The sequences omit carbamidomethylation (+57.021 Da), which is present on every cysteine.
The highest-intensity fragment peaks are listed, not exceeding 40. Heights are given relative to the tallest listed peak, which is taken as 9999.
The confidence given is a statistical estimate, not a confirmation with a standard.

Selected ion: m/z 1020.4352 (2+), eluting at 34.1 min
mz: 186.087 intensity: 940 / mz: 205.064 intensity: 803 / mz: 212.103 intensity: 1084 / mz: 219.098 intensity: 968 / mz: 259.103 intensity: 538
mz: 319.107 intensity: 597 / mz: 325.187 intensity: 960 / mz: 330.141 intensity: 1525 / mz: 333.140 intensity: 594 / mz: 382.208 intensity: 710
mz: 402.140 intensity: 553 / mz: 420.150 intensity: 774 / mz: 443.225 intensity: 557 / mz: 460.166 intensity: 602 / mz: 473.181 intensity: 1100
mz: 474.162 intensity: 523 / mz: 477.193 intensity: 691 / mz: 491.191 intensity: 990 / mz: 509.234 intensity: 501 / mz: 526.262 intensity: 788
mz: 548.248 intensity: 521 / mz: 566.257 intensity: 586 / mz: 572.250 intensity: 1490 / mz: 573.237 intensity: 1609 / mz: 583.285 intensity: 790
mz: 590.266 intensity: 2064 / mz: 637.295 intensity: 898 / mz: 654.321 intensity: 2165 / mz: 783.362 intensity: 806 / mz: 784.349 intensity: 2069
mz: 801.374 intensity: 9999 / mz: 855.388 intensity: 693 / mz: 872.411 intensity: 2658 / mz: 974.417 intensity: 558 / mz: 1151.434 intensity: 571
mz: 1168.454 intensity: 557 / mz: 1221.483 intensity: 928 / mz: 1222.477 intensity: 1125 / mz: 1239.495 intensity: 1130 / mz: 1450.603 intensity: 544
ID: GM[+15.9949]NTAVGDEGGYAPNLGSNAE (99%)
Formula: C82H126N24O35S | Precursor error: +1.0 ppm | Explained intensity: 88% | Bond coverage: 11 of 20 | Neutral mass: 2038.856 Da | Peptide ends: one end was not made by the enzyme | Order not shown by the fragments: G1-M2, G7-Y12, P14-N15, G17-S18, A20-E21
Ion assignments:
ion	m/z
internal NA	186.087
b2	205.064
internal PN	212.103
y2	219.098
internal GSN	259.103
b3	319.107
internal PNL	325.187
internal GSNA	330.141
y3	333.140
internal PNLG	382.208
b4-H2O	402.140
b4	420.150
y5-NH3	460.166
b5-H2O	473.181
b5-NH3	474.162
y5	477.193
b5	491.191
b6-CH4SO	526.262
b6-H2O	572.250
b6-NH3	573.237
b7-CH4SO	583.285
b6	590.266
y8-H2O	783.362
y8-NH3	784.349
y8	801.374
y9-NH3	855.388
y9	872.411
b12-NH3	1151.434
b12	1168.454
b13-H2O	1221.483
b13-NH3	1222.477
b13	1239.495
b15	1450.603

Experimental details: The protein sample was treated with trypsin for digestion. Acquired on Orbitrap Exploris 480 with HCD.